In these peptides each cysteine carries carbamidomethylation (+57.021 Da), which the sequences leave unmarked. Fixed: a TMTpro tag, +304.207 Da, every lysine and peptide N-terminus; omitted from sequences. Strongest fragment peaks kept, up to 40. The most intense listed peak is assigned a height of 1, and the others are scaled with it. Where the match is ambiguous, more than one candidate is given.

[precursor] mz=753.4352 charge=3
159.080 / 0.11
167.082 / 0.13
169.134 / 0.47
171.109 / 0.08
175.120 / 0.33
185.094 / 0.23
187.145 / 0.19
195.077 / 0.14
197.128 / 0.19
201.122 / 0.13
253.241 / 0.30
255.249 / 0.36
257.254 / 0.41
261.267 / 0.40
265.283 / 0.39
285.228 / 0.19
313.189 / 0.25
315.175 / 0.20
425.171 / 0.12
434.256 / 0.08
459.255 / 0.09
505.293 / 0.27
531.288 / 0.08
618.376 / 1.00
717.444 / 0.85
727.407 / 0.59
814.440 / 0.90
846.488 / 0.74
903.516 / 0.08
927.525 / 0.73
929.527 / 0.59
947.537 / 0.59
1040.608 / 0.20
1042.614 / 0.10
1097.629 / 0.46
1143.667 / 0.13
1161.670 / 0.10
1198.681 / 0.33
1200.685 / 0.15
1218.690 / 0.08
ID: EALVETLTGILSPVQEVR
Match probability: 99%
Competing matches: none
PTMs: only the fixed ones
Monoisotopic mass: 2257.2854 Da
Error: -0.7 ppm
Explained intensity: 70%
Bonds covered: 14 of 17
Order not shown by the fragments: P13-V14, Q15-V17
Peaks accounted for: 169.13 (internal-PV-CO); 175.12 (y1+); 197.13 (internal-PV); 201.12 (internal-LS); 434.26 (b1+); 505.29 (b2+); 531.29 (y4+); 618.38 (b3+); 717.44 (b4+); 727.41 (y6+); 814.44 (y7+); 846.49 (b5+); 927.53 (y8+); 929.53 (b6-H2O+); 947.54 (b6+); 1040.61 (y9+); 1042.61 (b7-H2O+); 1097.63 (y10+); 1161.67 (b8+); 1198.68 (y11+); 1200.69 (b9-H2O+); 1218.69 (b9+)

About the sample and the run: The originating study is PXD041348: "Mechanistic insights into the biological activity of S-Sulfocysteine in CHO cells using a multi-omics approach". Biological source: Cricetulus griseus. Sample details: run type: fraction series; strain: CHO-K1 GS; material: cells; extract: tryptic peptides, high pH reversed-phase fraction; fraction: fraction 3. Enzyme used for proteolysis: trypsin. The measurements were made on timsTOF Pro.